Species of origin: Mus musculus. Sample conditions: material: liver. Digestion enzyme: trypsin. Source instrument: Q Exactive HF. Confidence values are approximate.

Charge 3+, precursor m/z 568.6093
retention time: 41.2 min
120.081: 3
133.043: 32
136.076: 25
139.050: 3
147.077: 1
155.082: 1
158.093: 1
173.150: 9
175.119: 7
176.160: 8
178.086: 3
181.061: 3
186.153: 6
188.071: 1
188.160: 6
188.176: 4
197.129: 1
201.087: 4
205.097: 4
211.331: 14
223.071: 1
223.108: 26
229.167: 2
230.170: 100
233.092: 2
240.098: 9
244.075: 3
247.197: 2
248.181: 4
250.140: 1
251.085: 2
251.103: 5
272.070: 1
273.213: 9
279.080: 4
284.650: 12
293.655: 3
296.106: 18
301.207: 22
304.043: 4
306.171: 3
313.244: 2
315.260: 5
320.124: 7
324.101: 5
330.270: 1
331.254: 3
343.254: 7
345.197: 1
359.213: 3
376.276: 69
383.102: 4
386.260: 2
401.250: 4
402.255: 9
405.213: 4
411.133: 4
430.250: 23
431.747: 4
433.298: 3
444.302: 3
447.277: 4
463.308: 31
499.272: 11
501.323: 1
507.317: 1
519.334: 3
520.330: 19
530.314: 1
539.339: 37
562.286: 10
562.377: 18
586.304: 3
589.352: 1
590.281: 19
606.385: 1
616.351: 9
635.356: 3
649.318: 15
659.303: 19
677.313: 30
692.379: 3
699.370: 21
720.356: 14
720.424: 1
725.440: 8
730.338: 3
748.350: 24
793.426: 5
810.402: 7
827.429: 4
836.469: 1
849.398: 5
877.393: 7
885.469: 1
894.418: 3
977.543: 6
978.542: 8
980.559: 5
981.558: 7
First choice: (+229.16)-AEC(+57.02)SAEQC(+57.02)YK(+229.16)
Assignment confidence: 0.99
Chemical formula: C65[13C]8H116N16[15N]2O24S2; Calculated monoisotopic mass: 1702.8060 Da; Precursor mass error: +0.0 ppm; Backbone bonds with an ion: 9 of 9; From protein: NADP-dependent malic enzyme (Me1, P06801); Order not shown by the fragments: none
Annotated peaks:
133.043: immonium C(cam)
136.076: immonium Y
230.170: cleaved tag
273.213: a1
301.207: b1
376.276: y1
402.255: a2
430.250: b2
539.339: y2
562.286: a3
590.281: b3
649.318: a4
659.303: b4-H2O
677.313: b4
699.370: y3
720.356: a5
730.338: b5-H2O
748.350: b5
810.402: y4-NH3
827.429: y4
849.398: a6
877.393: b6